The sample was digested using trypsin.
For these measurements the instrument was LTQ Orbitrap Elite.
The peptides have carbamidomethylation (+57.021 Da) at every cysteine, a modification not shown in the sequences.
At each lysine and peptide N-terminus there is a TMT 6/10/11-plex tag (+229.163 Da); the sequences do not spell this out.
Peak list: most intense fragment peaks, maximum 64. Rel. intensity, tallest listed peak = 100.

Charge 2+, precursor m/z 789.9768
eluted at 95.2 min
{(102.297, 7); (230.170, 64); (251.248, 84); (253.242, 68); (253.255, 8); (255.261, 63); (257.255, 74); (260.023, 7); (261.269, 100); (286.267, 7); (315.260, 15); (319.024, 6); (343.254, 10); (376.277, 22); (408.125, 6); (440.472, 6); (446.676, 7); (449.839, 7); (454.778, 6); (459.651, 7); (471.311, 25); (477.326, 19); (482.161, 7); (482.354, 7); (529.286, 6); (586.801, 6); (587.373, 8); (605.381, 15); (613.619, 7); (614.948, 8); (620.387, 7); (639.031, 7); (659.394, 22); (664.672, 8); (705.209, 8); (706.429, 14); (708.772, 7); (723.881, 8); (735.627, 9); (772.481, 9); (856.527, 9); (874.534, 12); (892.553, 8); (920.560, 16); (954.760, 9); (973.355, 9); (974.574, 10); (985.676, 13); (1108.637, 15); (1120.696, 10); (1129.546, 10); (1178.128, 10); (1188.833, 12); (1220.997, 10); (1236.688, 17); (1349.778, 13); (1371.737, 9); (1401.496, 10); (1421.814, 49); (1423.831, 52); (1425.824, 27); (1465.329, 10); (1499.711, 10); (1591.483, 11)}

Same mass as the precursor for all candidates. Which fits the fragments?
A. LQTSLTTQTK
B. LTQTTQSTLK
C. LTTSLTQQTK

A.

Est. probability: 99%
Assignments: 230.170 -> cleaved tag; 471.311 -> b(2); 659.394 -> b(4); 376.277 -> y(1); 477.326 -> y(2); 1236.688 -> y(9); 920.560 -> y(6); 605.381 -> y(3); 315.260 -> a(1); 1108.637 -> y(8); 706.429 -> y(4); 343.254 -> b(1); 974.574 -> b(7); 772.481 -> b(5); 587.373 -> y(3)-18